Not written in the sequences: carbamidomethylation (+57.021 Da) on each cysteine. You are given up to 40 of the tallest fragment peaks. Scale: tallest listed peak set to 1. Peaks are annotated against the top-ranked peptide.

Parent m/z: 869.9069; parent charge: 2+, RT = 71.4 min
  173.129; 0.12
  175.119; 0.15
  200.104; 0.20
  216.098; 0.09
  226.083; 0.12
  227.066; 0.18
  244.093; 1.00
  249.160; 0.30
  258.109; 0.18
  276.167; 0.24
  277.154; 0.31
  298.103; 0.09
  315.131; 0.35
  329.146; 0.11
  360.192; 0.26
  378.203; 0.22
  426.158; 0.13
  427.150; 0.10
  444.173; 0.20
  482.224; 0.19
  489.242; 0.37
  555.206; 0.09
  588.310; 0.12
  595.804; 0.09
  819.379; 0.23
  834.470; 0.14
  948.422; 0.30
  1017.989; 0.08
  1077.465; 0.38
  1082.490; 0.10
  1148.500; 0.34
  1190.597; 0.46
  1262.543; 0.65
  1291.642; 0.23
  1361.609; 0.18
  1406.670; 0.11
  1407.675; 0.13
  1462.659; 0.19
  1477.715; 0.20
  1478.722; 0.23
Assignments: y1 +R (175.119); y4 +GQE (489.242); y5 +V (588.310); y7 +CA (819.379); y8 +E (948.422); y9 +E (1077.465); y10 +A (1148.500); y11 +N (1262.543); y12 +V (1361.609); y13 +T (1462.659); b2 +LY (277.154); b3 +T (378.203); b3-H2O (360.192); a2 (249.160); internal QE (258.109); internal NAEE (444.173)
Candidate peptides:
1. LYTVNAEECAVGQER [near certain, 99%]
Mods: only the fixed ones; Calculated mass: 1737.7992 Da; Error: +0.0 ppm; Matched intensity: 48%; Bond coverage: 10 of 14; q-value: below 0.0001; Organism: Rattus norvegicus; Residues whose order the peaks leave open: L1-Y2, C9-A10, G12-E14
Likely also present: DQAQEDAQEIADTPSGDKTSLETR/3 at m/z 869.07, with b2 (244.093); y2 (276.167); b3 (315.131); y7 (834.470); y11 (1190.597); y12 (1291.642); y13 (1406.670); y14 (1477.715)

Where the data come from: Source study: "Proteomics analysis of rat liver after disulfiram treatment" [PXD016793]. Derived from Rattus norvegicus. Conditions of this sample: strain: Sprague-Dawley; material: liver; treatment: disulfiram; dose: 100 mg/kg body weight; medium: standard diet; time: 12 weeks. Proteins were cut into peptides with trypsin. MS instrument: Q Exactive | fragmentation: HCD.